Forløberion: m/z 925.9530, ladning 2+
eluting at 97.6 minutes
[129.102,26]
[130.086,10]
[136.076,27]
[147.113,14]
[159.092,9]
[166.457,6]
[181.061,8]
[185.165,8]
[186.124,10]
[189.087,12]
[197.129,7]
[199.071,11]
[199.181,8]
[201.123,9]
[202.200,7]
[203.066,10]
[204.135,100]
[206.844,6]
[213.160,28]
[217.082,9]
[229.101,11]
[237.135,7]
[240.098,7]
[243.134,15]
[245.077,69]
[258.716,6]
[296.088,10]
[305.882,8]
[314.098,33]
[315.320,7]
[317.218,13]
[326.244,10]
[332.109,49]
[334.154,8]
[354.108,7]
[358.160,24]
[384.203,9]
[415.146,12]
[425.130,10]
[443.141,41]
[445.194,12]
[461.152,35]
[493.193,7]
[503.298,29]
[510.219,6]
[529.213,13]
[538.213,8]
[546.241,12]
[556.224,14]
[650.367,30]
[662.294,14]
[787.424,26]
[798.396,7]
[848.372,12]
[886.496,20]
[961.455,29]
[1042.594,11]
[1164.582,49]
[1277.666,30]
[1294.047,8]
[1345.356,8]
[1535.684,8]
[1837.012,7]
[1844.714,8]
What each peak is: 147.11: y1+ | 204.14: y2+ | 317.22: y3+ | 503.30: y4+ | 650.37: y5+ | 787.42: y6+ | 886.50: y7+ | 1164.58: y9+ | 1277.67: y10+ | 217.08: b2+ | 332.11: b3+ | 461.15: b4+ | 129.10: y1-H2O+ | 130.09: y1-NH3+ | 186.12: y2-H2O+ | 199.07: b2-H2O+ | 314.10: b3-H2O+ | 443.14: b4-H2O+ | 556.22: b5-H2O+ | 189.09: a2+ | 203.07: internal-SD | 237.14: internal-VH | 243.13: internal-EL | 245.08: internal-DE | 334.15: internal-FW | 358.16: internal-DEL | 384.20: internal-VHF | 445.19: internal-SDEL | 136.08: imm Y | 159.09: imm W
Best match: ESDELLYDVHFWIGK (almost certain)
PTMs: none; Theoretical neutral mass: 1849.8887 Da; Cleavages seen: 12 of 14; Precursor neutral mass: 1849.891 Da

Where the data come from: Protein digestion was performed with trypsin. Which instrument? Q Exactive.